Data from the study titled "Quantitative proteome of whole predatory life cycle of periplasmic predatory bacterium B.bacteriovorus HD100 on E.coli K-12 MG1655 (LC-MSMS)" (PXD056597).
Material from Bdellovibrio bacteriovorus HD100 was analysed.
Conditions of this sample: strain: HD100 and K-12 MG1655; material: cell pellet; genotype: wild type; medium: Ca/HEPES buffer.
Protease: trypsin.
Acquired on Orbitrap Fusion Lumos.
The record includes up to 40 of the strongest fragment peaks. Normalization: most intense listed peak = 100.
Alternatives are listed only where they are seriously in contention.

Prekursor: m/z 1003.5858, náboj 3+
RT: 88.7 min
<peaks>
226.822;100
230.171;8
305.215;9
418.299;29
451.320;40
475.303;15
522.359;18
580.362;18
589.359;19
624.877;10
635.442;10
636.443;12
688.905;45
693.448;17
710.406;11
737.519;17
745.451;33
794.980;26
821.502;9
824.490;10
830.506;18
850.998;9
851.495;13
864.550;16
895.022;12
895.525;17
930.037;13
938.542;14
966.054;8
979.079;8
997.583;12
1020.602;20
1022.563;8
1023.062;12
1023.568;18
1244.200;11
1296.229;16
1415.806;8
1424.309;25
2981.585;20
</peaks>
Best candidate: [TMTpro]-K[TMTpro]PDLDAQLVAESIAQQLEK[TMTpro]
Reliability: very high
Alternative assignments: none close
Monoisotopic mass: 3007.7375 Da
Share of listed intensity explained: 50%
Species: Bdellovibrio bacteriovorus
Measured neutral mass: 3007.736 Da
Peaks accounted for:
451.32 → y1
580.36 → y2
693.45 → y3
821.50 → y4
1020.60 → y6
737.52 → b1
475.30 → b3++
589.36 → b5++
624.88 → b6++
688.91 → b7++
745.45 → b8++
794.98 → b9++
830.51 → b10++
895.02 → b11++
938.54 → b12++
930.04 → b12-NH3++
997.58 → precursor-H2O+++
305.22 → intact tag
895.53 → b11++ isotope